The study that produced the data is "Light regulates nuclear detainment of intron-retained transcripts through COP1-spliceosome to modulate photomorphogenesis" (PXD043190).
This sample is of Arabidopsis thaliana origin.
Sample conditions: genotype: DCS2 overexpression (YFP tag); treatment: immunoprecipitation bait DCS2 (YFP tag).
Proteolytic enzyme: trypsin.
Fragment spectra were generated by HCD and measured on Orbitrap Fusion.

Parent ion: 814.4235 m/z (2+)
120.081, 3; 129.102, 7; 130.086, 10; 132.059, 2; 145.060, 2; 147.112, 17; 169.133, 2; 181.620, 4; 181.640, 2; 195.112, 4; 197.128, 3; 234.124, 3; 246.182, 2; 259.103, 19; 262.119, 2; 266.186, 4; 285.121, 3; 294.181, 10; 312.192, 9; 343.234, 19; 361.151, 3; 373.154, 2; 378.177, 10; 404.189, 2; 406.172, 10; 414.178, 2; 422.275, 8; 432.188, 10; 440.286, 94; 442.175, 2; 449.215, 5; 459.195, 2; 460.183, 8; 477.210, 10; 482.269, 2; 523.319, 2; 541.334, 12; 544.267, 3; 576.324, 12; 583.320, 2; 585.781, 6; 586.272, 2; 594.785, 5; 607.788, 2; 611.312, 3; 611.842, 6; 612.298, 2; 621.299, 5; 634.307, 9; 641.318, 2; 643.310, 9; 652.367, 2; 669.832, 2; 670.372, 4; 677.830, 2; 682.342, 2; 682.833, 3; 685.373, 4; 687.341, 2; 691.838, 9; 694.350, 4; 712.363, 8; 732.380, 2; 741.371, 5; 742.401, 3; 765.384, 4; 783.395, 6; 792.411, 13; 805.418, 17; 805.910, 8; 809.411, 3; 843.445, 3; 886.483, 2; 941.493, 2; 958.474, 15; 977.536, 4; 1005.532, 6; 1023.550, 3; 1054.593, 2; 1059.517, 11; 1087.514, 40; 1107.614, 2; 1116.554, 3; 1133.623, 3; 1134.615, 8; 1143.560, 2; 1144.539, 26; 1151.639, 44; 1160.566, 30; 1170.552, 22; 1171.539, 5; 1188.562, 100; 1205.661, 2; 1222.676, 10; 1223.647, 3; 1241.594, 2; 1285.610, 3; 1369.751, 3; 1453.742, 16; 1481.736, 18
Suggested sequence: SGNFAPIRDETPPVK
P(correct): 0.99
Next best: n/a
Modified residues: none
Elemental formula: C72H114N20O23
Calculated mass: 1626.8366 Da
Precursor error: -2.5 ppm
Bonds covered: 13 of 14
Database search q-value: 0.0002
Order not shown by the fragments: S1-G2
Assigned peaks: imm(F) (120.08), y1-H2O (129.10), y1-NH3 (130.09), b2 (145.06), y1 (147.11), PV-CO internal (169.13), PP internal (195.11), PV internal (197.13), NF-CO internal (234.12), y2 (246.18), b3 (259.10), NF internal (262.12), PPV internal (294.18), y3 (343.23), a4 (378.18), b4 (406.17), y4-H2O (422.28), y4 (440.29), a5 (449.22), b5-H2O (459.20), b5-NH3 (460.18), b5 (477.21), PIRD internal (482.27), y5-H2O (523.32), y5 (541.33), y10++ (576.32), b11-H2O++ (585.78), b11-NH3++ (586.27), b11++ (594.79), PIRDE internal (611.31), y11++ (611.84), b12-H2O++ (634.31), b12++ (643.31), y6-H2O (652.37), y6 (670.37), b13-H2O++ (682.83), y12++ (685.37), b7 (687.34), b13++ (691.84), PIRDET internal (712.36), b14++ (741.37), y13++ (742.40), precursor-H2O++ (805.42), precursor-NH3++ (805.91), b8 (843.45), b9 (958.47), y9 (1054.59), a10 (1059.52), b10 (1087.51), y10-H2O (1133.62), y10-NH3 (1134.62), y10 (1151.64), a11 (1160.57), b11-H2O (1170.55), b11-NH3 (1171.54), b11 (1188.56), y11 (1222.68), b12 (1285.61), y12 (1369.75), a14 (1453.74), b14 (1481.74)